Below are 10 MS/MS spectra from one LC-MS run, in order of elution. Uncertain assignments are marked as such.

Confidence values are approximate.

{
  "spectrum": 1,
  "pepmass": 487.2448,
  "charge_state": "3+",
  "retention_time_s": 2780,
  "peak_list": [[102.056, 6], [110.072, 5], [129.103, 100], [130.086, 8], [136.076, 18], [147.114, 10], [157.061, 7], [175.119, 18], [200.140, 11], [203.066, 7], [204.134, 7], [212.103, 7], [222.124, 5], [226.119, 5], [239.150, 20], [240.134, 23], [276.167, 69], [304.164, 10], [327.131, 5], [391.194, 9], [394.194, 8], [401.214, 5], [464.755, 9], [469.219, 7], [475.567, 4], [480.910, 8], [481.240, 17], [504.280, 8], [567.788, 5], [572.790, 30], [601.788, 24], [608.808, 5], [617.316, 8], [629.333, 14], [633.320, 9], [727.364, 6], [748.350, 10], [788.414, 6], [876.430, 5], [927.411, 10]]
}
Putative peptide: QKPNDKDELDTR isolated at M+1 (probable, 90%)
Formula: C59H99N19O24
Calculated monoisotopic mass: 1457.7110 Da
Peak labels: imm E (102.056), y1 (175.119), int(PN) (212.103), b4-NH3 2+ (226.119), b2-H2O (239.150), b2-NH3 (240.134), y2 (276.167), int(PND) (327.131), y3 (391.194), b8-H2O 2+ (469.219), precursor-H2O 3+ (480.910), precursor-NH3 3+ (481.240), y4 (504.280), y10 2+ (601.788), y5 (633.320), y6 (748.350)

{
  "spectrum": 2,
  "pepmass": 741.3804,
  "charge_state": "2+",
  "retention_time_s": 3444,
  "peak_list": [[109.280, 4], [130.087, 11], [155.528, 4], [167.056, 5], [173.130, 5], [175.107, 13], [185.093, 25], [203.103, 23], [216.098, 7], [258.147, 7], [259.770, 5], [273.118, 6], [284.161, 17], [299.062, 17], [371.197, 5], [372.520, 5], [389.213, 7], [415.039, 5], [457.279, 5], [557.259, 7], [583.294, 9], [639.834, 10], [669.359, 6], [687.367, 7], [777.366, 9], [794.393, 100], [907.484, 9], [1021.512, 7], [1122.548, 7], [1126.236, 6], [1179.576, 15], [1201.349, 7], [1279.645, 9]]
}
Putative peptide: TTVGTNIPNGHNQK isolated at M+1 (secure, 99%)
Formula: C61H101N21O22
Calculated monoisotopic mass: 1479.7430 Da
Peak labels: y1-NH3 (130.087), a2 (175.107), b2-H2O (185.093), b2 (203.103), int(TN) (216.098), y2-NH3 (258.147), int(GTN) (273.118), b3-H2O (284.161), y3 (389.213), b6-NH3 (557.259), y5 (583.294), y12 2+ (639.834), b7-H2O (669.359), b7 (687.367), y7-NH3 (777.366), y7 (794.393), y8 (907.484), y9 (1021.512), y10 (1122.548), y11 (1179.576)

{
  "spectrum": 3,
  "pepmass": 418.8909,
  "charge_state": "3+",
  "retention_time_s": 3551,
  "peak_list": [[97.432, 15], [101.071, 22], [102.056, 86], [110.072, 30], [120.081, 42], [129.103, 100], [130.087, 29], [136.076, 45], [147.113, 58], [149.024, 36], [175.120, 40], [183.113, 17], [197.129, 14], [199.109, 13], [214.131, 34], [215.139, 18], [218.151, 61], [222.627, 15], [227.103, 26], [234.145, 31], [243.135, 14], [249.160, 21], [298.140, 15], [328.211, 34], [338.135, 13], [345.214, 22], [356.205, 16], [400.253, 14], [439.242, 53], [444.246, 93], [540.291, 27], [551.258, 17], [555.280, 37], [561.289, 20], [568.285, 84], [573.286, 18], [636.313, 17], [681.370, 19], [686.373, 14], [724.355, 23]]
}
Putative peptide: RGPQELEPEAK isolated at M+1 (secure, 99%)
Formula: C53H88N16O19
Calculated monoisotopic mass: 1252.6412 Da
Peak labels: imm Q (101.071), imm E (102.056), y1-H2O (129.103), y1-NH3 (130.087), y1 (147.113), int(EP-CO) (199.109), b2 (214.131), int(EL-CO) (215.139), y2 (218.151), y4 2+ (222.627), int(EP) (227.103), int(EL) (243.135), int(PEA) (298.140), b4 (439.242), y4 (444.246), a5 (540.291), b5-NH3 (551.258), y5-H2O (555.280), b5 (568.285), y5 (573.286), b6 (681.370), y6 (686.373)

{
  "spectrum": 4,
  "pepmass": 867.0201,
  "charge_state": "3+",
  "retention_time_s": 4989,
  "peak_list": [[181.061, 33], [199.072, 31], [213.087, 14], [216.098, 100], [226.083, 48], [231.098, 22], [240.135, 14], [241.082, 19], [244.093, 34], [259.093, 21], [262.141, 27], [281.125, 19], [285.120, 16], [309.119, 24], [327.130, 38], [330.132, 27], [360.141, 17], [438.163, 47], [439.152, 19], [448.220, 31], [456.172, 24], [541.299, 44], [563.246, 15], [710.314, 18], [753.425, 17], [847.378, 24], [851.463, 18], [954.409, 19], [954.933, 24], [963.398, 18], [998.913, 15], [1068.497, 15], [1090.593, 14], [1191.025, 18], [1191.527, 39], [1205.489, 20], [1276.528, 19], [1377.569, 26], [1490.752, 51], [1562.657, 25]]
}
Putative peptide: ENTEEANTM[Oxidation]GQTANEDHFDWDK isolated at M+1 (favoured, 65%); or ENTEEAN[Deamidated]TM[Oxidation]GQTANEDHFDWDK (outside chance, 25%)
Deamidation and a 13C precursor both add about 1 Da.
Peak labels, assuming the first: int(TE-H2O) (213.087), a2 (216.098), b2-H2O (226.083), int(TE) (231.098), int(EE-H2O) (241.082), b2 (244.093), int(EE) (259.093), y2 (262.141), b3-H2O (327.130), int(EEA) (330.132), int(TEE) (360.141), y3 (448.220), b4-H2O (456.172), y4 (563.246), y5 (710.314), y6 (847.378), y9 (1205.489), y10 (1276.528), y11 (1377.569), y13 (1562.657)

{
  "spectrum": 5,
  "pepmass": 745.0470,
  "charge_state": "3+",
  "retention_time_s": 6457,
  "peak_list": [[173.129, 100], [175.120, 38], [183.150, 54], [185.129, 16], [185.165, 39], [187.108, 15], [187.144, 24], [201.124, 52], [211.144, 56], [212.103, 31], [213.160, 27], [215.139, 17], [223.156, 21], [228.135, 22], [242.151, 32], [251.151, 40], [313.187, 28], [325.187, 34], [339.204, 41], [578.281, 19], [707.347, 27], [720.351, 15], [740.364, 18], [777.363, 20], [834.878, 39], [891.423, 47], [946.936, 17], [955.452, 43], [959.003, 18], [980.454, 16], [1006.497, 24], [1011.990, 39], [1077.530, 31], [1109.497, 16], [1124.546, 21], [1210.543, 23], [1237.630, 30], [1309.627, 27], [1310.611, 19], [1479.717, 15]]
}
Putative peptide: unidentified

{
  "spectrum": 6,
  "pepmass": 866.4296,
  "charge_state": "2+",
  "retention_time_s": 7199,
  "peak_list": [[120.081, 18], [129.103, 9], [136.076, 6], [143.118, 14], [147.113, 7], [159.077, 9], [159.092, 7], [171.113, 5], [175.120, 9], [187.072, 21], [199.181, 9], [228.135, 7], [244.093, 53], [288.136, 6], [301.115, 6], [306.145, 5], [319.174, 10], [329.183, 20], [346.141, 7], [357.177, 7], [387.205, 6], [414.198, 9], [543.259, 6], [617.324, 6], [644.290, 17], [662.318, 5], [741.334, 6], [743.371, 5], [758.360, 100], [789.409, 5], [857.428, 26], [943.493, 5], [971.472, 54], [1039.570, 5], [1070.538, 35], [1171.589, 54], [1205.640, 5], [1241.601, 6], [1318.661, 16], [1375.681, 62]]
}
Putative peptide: DAGIGFTVNVPW[Dioxidation]NGPR (probable, 85%)
Formula: C77H114N22O24
Calculated monoisotopic mass: 1730.8376 Da
Peak labels: imm F (120.081), int(GI-CO) (143.118), a2 (159.077), imm W (159.092), int(GI) (171.113), y1 (175.120), b2 (187.072), int(GIG) (228.135), b3 (244.093), int(GFT-H2O) (288.136), int(GFT) (306.145), a4 (329.183), b4 (357.177), b5 (414.198), b6-H2O (543.259), b7 (662.318), y6-NH3 (741.334), b8-H2O (743.371), y6 (758.360), y7 (857.428), y8 (971.472), y9 (1070.538), y10 (1171.589), y11 (1318.661), y12 (1375.681)

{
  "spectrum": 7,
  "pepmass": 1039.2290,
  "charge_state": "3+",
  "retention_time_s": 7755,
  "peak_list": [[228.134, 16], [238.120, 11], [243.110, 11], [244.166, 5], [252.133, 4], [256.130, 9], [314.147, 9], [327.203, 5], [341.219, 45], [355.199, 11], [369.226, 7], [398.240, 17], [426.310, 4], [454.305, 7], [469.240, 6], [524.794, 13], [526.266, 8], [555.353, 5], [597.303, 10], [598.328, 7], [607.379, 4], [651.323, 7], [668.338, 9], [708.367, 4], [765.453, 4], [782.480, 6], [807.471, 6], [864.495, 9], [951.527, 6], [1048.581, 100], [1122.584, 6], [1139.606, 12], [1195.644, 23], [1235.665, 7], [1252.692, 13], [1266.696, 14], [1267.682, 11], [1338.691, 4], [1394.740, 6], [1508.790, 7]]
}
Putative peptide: LNLITQVDNGALPSAVNGAAFPSGPALQGPPK isolated at M+1 (secure, 98%)
Formula: C139H224N38O43
Calculated monoisotopic mass: 3113.6509 Da
Peak labels: b2 (228.134), int(PSA-H2O) (238.120), int(NGA) (243.110), y2 (244.166), int(GPP) (252.133), int(PSA) (256.130), int(NGAA) (314.147), b3 (341.219), int(PSAV) (355.199), y4 (398.240), a4 (426.310), b4 (454.305), int(PSAVN) (469.240), y11 2+ (524.794), int(PSAVNG) (526.266), b5 (555.353), y12 2+ (598.328), b7-NH3 (765.453), b7 (782.480), y8 (807.471), y9 (864.495), y10 (951.527), y11 (1048.581), b11-NH3 (1122.584), b11 (1139.606), y12 (1195.644), b12-NH3 (1235.665), b12 (1252.692), y13 (1266.696), y15 (1394.740), y16 (1508.790)

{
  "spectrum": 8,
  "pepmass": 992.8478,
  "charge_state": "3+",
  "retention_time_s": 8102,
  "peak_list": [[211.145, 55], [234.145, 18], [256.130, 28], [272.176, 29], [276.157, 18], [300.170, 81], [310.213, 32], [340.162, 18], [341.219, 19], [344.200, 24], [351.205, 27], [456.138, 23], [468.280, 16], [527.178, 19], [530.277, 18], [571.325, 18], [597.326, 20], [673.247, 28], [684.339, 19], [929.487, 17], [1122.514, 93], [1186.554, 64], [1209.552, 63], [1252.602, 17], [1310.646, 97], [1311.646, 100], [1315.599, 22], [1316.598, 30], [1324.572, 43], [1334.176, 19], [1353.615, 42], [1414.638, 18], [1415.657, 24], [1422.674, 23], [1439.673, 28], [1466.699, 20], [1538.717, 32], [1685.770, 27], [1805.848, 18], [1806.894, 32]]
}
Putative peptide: LPVFNWTALKPNQINGTVFSELDDEK isolated at M+1 (probable, 90%)
Formula: C136H207N33O42
Calculated monoisotopic mass: 2974.5076 Da
Peak labels: b2 (211.145), y2 (276.157), b3 (310.213), b5 (571.325), b8 (929.487), y12 (1353.615), y13 (1466.699), y16 (1805.848)

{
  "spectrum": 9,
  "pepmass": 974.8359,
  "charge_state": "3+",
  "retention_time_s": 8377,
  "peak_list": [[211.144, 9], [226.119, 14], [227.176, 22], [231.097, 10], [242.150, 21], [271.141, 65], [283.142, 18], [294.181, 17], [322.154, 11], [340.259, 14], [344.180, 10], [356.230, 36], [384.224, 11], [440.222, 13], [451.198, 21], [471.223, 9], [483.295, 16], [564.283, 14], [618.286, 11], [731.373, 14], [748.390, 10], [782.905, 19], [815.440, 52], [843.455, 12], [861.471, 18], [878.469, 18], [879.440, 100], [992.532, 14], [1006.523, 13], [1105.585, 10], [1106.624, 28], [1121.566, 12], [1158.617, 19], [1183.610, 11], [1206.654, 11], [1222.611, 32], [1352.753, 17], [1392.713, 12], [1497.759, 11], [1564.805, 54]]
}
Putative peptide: QLYTELIQEQGPQGLTELPAFIEM[Oxidation]R isolated at M+2 (probable, 90%)
Formula: C130H206N32O42S
Calculated monoisotopic mass: 2919.4688 Da
Peak labels: b2 (242.150), int(QGP) (283.142), y2 (322.154), int(TEL) (344.180), y7 2+ (440.222), y3 (451.198), y4 (564.283), b6 (748.390), y7-CH4SO (815.440), b7-H2O (843.455), b7 (861.471), y7 (879.440), y8 (992.532), y9 (1121.566), y10-CH4SO (1158.617), y10 (1222.611), y12 (1392.713)

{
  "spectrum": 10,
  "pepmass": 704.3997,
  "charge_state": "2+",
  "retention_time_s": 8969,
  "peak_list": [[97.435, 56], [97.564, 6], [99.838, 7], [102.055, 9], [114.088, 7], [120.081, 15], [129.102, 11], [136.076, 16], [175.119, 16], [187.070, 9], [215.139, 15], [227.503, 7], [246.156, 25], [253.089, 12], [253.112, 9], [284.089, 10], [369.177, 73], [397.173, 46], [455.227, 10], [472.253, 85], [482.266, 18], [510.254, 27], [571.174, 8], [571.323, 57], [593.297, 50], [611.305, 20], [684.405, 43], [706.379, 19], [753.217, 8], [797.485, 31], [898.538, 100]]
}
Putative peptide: EGD[Dehydrated]LITLLVPEAR (favoured, 75%); or E[Dehydrated]GDLITLLVPEAR (outside chance, 10%)
Too few site-determining ions to place the modification firmly.
Peak labels, assuming the first: a1 (102.055), y1 (175.119), b2 (187.070), int(IT) (215.139), y2 (246.156), b3 (284.089), a4 (369.177), b4 (397.173), y4-NH3 (455.227), y4 (472.253), b5 (510.254), y5 (571.323), b6-H2O (593.297), b6 (611.305), y6 (684.405), b7-H2O (706.379), y7 (797.485), y8 (898.538)

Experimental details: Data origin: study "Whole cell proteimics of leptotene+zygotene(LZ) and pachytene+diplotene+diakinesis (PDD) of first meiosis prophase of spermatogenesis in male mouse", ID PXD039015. Organism: Mus musculus. Peptides were produced with trypsin as the protease. Instrument: Q Exactive Plus (fragmentation by HCD).